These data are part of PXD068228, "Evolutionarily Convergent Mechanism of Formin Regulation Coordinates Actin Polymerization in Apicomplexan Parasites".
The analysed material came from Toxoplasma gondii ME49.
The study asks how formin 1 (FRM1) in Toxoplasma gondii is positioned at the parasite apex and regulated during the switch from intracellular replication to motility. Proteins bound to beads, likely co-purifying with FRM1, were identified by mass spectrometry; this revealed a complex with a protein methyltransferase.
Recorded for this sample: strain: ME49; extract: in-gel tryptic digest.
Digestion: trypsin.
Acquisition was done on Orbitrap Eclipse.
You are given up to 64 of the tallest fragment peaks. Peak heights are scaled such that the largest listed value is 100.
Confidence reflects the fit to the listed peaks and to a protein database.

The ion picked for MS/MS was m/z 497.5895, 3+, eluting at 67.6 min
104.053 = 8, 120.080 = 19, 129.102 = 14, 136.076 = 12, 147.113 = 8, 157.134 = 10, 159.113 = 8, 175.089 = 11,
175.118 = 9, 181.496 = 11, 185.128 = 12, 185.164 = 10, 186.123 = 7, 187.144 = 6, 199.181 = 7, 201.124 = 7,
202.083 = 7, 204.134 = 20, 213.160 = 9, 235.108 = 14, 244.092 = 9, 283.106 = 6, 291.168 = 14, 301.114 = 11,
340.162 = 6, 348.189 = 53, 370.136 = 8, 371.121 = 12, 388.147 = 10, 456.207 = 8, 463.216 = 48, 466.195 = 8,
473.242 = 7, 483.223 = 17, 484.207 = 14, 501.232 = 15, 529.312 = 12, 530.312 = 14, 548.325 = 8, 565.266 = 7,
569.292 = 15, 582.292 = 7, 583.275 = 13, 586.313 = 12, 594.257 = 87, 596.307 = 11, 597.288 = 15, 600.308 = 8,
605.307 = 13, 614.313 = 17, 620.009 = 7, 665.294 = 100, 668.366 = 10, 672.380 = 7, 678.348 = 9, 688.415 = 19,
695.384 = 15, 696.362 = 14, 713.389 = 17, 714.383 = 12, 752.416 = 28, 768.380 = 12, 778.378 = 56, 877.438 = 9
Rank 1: LSNEGLVLAMDGSGK
Confidence: 99%
Theoretical neutral mass: 1489.7446 Da; Precursor mass error: +1.4 ppm; Share of listed intensity explained: 62%; Backbone bonds with an ion: 11 of 14; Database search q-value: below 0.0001; From protein: Rhoptry kinase family protein ROP11 (Incomplete catalytic triad) (ROP11, S8G6C2); Location: 298-312; Observed mass: 1489.747 Da; Order taken from the database: L1-S2, N3-G5
Fragment assignments:
104.05 → immonium M
129.10 → y1-H2O
147.11 → y1
157.13 → LA-CO internal
185.13 → LA internal
185.16 → LV-CO internal
186.12 → y2-H2O
201.12 → b2
202.08 → SN internal
204.13 → y2
213.16 → LV internal
244.09 → NE internal
283.11 → NEG-H2O internal
291.17 → y3
301.11 → NEG internal
348.19 → y4
388.15 → SNEG internal
463.22 → y5
483.22 → b5-H2O
484.21 → b5-NH3
501.23 → b5
594.26 → y6
596.31 → b6-H2O
597.29 → b6-NH3
614.31 → b6
665.29 → y7
696.36 → b7-NH3
713.39 → b7
778.38 → y8